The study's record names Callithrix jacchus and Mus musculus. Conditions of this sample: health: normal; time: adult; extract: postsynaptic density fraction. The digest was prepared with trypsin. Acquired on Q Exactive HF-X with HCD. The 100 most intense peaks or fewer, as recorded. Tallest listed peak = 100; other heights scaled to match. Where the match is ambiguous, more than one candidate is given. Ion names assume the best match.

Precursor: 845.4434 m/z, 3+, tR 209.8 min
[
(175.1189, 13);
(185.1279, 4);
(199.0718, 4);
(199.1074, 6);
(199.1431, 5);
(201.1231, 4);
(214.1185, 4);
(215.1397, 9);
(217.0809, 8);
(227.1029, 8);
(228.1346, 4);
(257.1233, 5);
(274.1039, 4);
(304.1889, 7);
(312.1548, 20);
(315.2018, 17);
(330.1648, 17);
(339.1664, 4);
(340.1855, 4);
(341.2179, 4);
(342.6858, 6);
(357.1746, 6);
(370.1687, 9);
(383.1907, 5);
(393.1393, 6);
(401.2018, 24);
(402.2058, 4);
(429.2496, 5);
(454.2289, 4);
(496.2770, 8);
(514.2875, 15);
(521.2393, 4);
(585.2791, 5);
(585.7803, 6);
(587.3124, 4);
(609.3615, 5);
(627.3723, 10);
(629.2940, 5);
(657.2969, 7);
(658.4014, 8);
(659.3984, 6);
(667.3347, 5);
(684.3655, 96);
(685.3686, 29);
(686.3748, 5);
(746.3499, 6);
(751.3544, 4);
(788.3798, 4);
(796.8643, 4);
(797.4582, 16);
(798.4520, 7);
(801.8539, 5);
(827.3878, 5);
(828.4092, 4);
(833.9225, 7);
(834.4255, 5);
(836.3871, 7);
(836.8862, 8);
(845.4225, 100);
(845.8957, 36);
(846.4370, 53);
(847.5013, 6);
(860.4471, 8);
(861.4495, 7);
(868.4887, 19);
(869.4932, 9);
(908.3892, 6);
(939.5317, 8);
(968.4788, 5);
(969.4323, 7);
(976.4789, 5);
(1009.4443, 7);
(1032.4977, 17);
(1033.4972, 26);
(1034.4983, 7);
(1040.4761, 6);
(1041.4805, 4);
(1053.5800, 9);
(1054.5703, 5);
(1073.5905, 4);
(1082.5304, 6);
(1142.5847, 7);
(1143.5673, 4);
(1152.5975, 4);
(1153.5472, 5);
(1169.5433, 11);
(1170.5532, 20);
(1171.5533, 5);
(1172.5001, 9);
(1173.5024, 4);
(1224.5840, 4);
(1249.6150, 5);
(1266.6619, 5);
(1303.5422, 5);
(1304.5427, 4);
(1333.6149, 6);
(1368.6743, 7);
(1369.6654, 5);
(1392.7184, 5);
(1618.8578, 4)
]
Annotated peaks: 185.1279 (IA internal) | 199.0718 (b2-H2O) | 199.1074 (PE-CO internal) | 201.1231 (y2-NH3) | 215.1397 (TI internal) | 217.0809 (b2) | 227.1029 (PE internal) | 228.1346 (LN internal) | 257.1233 (NAA internal) | 312.1548 (b3-H2O) | 315.2018 (y3) | 330.1648 (b3) | 339.1664 (ELN-H2O internal) | 340.1855 (PEL internal) | 342.6858 (y7++) | 357.1746 (ELN internal) | 383.1907 (b4-H2O) | 401.2018 (b4) | 402.2058 (b4 isotope) | 429.2496 (y4) | 454.2289 (PELN internal) | 496.2770 (b5-H2O) | 514.2875 (b5) | 587.3124 (y6) | 609.3615 (b6-H2O) | 627.3723 (b6) | 667.3347 (y7-NH3) | 684.3655 (y7) | 685.3686 (y7 isotope) | 686.3748 (y7 2nd isotope) | 788.3798 (b7) | 797.4582 (y8) | 833.9225 (b15++) | 834.4255 (b15++ isotope) | 860.4471 (b16-H2O++) | 868.4887 (y9) | 869.4932 (y9 isotope) | 939.5317 (y10) | 1053.5800 (y11) | 1142.5847 (b10) | 1368.6743 (b12) | 1618.8578 (y16)
Possible sequences:
  DTIALLC[Carboxymethyl]KPEPELNAAIPSANPAK | 99%
PTMs: carboxymethylation on C7
Formula: C111H184N28O37S
Calculated mass: 2533.3098 Da
Mass error: -0.6 ppm
Bond coverage: 17 of 23
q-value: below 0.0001
Order not shown by the fragments: D1-T2, P9-E10, P11-E12, S19-A20, P22-K24